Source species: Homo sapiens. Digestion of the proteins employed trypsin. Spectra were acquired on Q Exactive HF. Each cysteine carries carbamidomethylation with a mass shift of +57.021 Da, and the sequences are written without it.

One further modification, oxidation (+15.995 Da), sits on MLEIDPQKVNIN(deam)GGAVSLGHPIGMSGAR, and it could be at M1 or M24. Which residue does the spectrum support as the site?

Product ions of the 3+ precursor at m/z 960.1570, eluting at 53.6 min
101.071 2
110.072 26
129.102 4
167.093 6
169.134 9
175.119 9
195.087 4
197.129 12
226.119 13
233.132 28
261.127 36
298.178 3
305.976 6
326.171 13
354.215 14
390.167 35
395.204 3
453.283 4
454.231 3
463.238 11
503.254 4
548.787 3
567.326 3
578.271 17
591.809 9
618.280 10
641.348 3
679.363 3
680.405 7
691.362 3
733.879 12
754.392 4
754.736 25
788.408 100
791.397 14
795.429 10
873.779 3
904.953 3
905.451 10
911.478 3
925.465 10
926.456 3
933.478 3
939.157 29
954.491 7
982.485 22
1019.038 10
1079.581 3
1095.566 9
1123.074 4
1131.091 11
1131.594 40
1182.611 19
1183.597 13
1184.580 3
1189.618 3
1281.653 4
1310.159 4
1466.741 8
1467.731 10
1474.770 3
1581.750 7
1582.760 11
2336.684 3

Putting the modification on M1 matches b2 at 261.127, b3 at 390.167 and y8 at 788.408; putting it on M24 does not. It is on M1, making the peptide M(ox)LEIDPQKVNIN(deam)GGAVSLGHPIGMSGAR.

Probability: 98%
What each peak is: {"y1": 175.12, "y6": 578.27, "y7": 691.36, "y8": 788.41, "y9": 925.47, "y9^2+": 463.24, "y10": 982.49, "y11": 1095.57, "y12": 1182.61, "y12^2+": 591.81, "y13": 1281.65, "y13^2+": 641.35, "y16": 1466.74, "y16^2+": 733.88, "y17": 1581.75, "y17^2+": 791.40, "y19^2+": 904.95, "y20^2+": 954.49, "y23^2+": 1131.09, "b2": 261.13, "b3": 390.17, "b4": 503.25, "b5": 618.28, "b10": 1184.58, "y9-18^2+": 454.23, "b2-64": 197.13, "b3-64": 326.17, "a2": 233.13, "int(GH-28)": 167.09, "int(GH)": 195.09, "int(PQ)": 226.12, "int(PQK)": 354.22, "int(SLGH)": 395.20, "int(PQKV)": 453.28, "int(PQKVN)": 567.33, "int(PQKVNI)": 680.41, "immonium Q": 101.07, "immonium H": 110.07, "y17 iso1": 1582.76}